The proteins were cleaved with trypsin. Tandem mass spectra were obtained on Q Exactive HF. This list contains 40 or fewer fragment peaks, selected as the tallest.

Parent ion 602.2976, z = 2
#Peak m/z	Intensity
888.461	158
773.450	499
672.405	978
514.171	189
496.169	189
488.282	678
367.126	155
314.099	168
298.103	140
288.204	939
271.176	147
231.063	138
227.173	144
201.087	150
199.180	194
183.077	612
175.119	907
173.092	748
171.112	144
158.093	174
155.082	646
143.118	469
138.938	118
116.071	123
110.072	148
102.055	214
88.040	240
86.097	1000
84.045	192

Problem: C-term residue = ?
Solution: That is arginine (R).

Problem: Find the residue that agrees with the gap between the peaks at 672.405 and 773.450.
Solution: That is a gap of 101.045, so it matches threonine (T) (residue mass 101.048).

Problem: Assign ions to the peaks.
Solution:
| m/z | ion |
|---|---|
| 175.119 | y1 +R |
| 288.204 | y2 +L |
| 488.282 | y4 +AE |
| 672.405 | y6 +AL |
| 773.450 | y7 +T |
| 201.087 | b2 +EA |
| 158.093 | y1-17 |
| 271.176 | y2-17 |
| 183.077 | b2-18 |
| 298.103 | b3-18 |
| 102.055 | a1 |
| 173.092 | a2 |
| 231.063 | int. DD |
| 84.045 | E-18 immonium |
| 86.097 | L/I immonium |
| 88.040 | D immonium |

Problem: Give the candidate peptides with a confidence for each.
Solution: {"EADDTALAELR": 0.99}

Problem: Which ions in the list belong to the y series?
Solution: y1, y2, y4, y6 and y7.